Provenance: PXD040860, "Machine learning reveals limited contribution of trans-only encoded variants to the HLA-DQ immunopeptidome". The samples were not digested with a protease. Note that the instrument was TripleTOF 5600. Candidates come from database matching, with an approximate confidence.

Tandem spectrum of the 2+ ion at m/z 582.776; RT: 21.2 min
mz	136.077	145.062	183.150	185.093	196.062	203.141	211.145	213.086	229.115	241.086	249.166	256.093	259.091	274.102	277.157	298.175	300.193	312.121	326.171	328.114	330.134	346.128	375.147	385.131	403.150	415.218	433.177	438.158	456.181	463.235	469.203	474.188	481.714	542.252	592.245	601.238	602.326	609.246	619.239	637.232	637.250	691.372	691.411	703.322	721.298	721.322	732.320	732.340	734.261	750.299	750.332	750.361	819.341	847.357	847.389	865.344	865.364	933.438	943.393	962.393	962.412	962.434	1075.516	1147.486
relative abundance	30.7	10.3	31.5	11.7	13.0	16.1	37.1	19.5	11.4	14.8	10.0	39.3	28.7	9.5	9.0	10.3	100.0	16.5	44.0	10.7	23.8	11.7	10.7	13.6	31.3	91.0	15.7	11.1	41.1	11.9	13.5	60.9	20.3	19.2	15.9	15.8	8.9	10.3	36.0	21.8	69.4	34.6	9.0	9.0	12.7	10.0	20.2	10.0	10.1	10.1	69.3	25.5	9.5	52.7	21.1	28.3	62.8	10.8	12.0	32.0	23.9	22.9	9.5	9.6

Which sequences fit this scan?
GSEEAYIDPIA
Probability correct: 99%

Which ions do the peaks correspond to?
136.077 [Imm-Y], 145.062 [b(2)], 183.150 [PI-CO internal], 203.141 [y(2)], 211.145 [PI internal], 256.093 [b(3)-H2O], 274.102 [b(3)], 277.157 [YI internal], 300.193 [y(3)], 312.121 [EEA-H2O internal], 326.171 [IDP internal], 328.114 [SEE-H2O internal], 330.134 [EEA internal], 346.128 [SEE internal], 385.131 [b(4)-H2O], 403.150 [b(4)], 415.218 [y(4)], 456.181 [b(5)-H2O], 474.188 [b(5)], 619.239 [b(6)-H2O], 637.250 [b(6)], 691.372 [y(6)], 732.320 [b(7)-H2O], 750.332 [b(7)], 847.357 [b(8)-H2O], 865.364 [b(8)], 962.412 [b(9)], 1075.516 [b(10)]

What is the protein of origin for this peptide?
Linker for activation of T-cells family member 2 (LAT2, Q9GZY6), residues 105 to 115.

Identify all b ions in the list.
b2, b3, b4, b5, b6, b7, b8, b9 and b10.

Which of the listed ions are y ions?
y2, y3, y4 and y6.

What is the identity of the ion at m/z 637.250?
m/z 637.250 is identified as b(6), representing the first 6 residues (GSEEAY), charge 1+.